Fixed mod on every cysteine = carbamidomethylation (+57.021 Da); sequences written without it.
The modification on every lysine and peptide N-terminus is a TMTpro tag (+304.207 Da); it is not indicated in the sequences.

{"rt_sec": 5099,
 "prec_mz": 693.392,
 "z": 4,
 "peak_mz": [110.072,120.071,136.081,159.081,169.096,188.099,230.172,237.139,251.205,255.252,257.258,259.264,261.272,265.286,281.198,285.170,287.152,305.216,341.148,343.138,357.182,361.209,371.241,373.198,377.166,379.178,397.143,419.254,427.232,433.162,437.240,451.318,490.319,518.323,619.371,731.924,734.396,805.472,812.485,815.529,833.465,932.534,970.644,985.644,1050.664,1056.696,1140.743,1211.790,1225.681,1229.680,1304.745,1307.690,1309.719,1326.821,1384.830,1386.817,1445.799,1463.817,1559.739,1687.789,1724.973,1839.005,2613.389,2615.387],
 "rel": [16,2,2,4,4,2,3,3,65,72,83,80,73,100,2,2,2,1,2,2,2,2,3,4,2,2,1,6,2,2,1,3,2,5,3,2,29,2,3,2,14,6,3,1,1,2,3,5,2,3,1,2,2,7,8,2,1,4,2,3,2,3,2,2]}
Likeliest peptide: NVTDVVNTCHDAGISKK (0.99)
Molecular formula: C100[13C]21H203N27[15N]6O37S | Backbone bonds with an ion: 12 of 16 | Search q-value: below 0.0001 | Protein match: RNA-splicing ligase RtcB homolog (Rtcb, A0A061IPK2) | Protein positions: 477-493 | Measured neutral mass: 2769.539 Da | Residues whose order the peaks leave open: N7-H10, S15-K16
What each peak is: y1 (451.32) | y3 (970.64) | y5 (1140.74) | y6 (1211.79) | y7 (1326.82) | y11 (1839.01) | b1 (419.25) | b2 (518.32) | b3 (619.37) | b4 (734.40) | b5 (833.47) | b6 (932.53) | b11 (1559.74) | b13 (1687.79) | a5 (805.47) | H immonium (110.07)

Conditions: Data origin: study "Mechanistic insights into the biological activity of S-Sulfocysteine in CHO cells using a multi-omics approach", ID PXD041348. Biological source: Cricetulus griseus. Experimental condition: run type: fraction series; strain: CHO-K1 GS; material: cells; extract: tryptic peptides, high pH reversed-phase fraction; fraction: fraction 3. The proteins had been digested by trypsin. Mass spectrometer: timsTOF Pro.